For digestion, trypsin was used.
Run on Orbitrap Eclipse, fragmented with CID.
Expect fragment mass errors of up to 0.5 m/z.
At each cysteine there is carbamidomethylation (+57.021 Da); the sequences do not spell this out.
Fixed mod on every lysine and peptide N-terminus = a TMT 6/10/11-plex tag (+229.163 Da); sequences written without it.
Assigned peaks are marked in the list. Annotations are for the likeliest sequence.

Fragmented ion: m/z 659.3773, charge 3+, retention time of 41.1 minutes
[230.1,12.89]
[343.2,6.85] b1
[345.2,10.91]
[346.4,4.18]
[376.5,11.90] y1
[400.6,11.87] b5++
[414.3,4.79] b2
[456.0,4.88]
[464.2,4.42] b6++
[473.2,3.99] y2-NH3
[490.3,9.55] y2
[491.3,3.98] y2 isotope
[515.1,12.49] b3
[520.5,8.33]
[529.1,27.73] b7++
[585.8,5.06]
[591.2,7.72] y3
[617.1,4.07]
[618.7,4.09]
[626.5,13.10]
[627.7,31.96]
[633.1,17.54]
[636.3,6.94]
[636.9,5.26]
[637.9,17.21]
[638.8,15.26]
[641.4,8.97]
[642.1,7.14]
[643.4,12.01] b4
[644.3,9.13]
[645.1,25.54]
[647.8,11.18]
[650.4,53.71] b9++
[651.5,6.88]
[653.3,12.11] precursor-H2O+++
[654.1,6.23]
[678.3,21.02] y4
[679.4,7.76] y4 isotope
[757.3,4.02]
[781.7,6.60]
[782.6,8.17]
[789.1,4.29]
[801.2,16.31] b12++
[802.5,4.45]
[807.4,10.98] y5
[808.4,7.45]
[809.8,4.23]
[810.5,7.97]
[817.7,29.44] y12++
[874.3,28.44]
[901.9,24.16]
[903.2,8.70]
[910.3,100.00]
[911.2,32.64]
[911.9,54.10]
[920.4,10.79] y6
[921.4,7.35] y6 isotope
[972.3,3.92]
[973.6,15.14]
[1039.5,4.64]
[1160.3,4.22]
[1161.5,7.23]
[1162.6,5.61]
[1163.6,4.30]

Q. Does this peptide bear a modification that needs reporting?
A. No modification to report.

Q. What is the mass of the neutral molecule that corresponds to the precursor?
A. Mass (neutral) 1975.110 Da, computed as (m/z − 1.00728) × 3.

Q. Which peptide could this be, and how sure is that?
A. LATQRQEIESTNK [99%]

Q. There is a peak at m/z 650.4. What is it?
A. The peak at m/z 650.4 belongs to b9++, i.e. the first 9 residues (LATQRQEIE), charge 2+.

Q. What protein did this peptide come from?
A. Intersectin-1 (Itsn1, Q9Z0R4), residues 502 to 514.